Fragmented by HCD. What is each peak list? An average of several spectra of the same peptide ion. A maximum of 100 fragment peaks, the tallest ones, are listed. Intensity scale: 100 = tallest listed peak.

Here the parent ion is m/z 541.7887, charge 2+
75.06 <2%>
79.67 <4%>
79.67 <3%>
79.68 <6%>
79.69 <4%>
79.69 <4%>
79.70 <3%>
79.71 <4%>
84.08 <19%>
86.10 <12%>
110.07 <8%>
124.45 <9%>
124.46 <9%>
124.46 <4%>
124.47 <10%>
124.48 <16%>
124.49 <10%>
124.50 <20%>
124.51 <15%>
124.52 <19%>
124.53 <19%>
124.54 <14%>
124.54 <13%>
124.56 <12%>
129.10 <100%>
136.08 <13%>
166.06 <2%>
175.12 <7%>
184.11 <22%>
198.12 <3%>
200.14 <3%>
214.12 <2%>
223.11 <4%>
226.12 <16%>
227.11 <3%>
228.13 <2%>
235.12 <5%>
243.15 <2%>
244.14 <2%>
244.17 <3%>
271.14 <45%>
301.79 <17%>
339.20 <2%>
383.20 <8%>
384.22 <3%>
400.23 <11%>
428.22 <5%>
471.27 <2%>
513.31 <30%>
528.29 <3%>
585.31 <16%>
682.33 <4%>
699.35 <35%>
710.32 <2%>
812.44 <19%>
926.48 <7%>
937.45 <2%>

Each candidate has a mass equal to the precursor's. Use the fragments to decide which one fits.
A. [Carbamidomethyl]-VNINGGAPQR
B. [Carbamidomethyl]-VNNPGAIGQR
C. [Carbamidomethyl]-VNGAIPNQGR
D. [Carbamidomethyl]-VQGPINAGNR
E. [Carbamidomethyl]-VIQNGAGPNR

[Carbamidomethyl]-VNINGGAPQR (A).

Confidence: almost certain, 99%
Assignments: 129.10 -> a(1) | 271.14 -> b(2) | 699.35 -> y(7) | 812.44 -> y(8) | 585.31 -> y(6) | 226.12 -> internal-PQ | 86.10 -> immonium L/I | 400.23 -> y(3) | 383.20 -> y(3)-NH3 | 175.12 -> y(1) | 926.48 -> y(9) | 682.33 -> y(7)-NH3 | 200.14 -> internal-NI-CO | 384.22 -> b(3) | 528.29 -> y(5) | 198.12 -> internal-PQ-CO | 243.15 -> a(2) | 228.13 -> internal-NI | 471.27 -> y(4)